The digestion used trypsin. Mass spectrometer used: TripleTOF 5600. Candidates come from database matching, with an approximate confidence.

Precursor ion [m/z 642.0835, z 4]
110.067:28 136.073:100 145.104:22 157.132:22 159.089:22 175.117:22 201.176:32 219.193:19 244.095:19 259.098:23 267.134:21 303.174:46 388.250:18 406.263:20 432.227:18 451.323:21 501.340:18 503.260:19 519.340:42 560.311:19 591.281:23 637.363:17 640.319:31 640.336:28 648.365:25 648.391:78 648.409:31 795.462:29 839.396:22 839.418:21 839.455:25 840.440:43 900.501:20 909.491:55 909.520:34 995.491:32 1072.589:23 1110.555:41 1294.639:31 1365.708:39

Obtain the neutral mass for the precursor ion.
Mass (neutral) 2564.305 Da, computed as (m/z − 1.00728) × 4.

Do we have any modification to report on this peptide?
Yes, the peptide has an iTRAQ 8-plex tag on the N-terminus and deamidation on N11.

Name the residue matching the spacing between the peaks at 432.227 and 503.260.
That is a gap of 71.033, so it matches alanine (A) (residue mass 71.037).

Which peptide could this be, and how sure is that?
(itraq8)-TLEFNYQALAN(deam)GVAQHAEQR, probability 90%

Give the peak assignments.
175.12 -> y1, 244.10 -> internal AN(deam)G, 303.17 -> y2, 406.26 -> b1, 432.23 -> y3, 501.34 -> b2-H2O, 503.26 -> y4, 519.34 -> b2, 591.28 -> y11++, 640.32 -> y5, 648.39 -> b3, 795.46 -> b4, 839.42 -> y7, 909.49 -> b5, 995.49 -> y9, 1294.64 -> y12, 1365.71 -> y13